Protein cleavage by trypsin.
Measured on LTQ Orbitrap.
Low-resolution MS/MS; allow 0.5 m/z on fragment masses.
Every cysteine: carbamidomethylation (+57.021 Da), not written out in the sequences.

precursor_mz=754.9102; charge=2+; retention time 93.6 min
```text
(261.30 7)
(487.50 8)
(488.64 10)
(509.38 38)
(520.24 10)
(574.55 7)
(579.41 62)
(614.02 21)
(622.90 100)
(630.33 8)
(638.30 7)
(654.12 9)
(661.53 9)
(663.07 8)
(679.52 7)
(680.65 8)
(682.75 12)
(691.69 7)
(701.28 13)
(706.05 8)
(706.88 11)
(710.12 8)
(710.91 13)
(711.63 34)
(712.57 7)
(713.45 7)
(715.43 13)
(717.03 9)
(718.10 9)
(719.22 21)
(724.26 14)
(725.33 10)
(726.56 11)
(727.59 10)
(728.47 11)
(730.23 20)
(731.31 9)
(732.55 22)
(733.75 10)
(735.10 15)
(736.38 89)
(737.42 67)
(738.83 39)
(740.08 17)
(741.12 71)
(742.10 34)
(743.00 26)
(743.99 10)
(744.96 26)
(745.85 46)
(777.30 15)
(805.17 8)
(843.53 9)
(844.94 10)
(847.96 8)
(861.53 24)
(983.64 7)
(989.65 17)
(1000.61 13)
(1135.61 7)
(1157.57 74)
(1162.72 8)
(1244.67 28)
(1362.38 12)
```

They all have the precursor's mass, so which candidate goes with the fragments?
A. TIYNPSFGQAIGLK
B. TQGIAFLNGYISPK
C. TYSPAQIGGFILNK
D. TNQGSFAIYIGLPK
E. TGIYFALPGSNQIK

Pick C, TYSPAQIGGFILNK. Number of matched b and y ions: 2 for A, 3 for B, 12 for C, 3 for D and 2 for E.

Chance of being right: 0.99
Assignments: y2 (261.30); y4 (487.50); y8 (861.53); y9 (989.65); y11 (1157.57); y11^2 (579.41); y12 (1244.67); y12^2 (622.90); b5 (520.24); b11 (1135.61); y12-H2O^2 (614.02); b6-H2O (630.33); precursor-H2O^2 (745.85)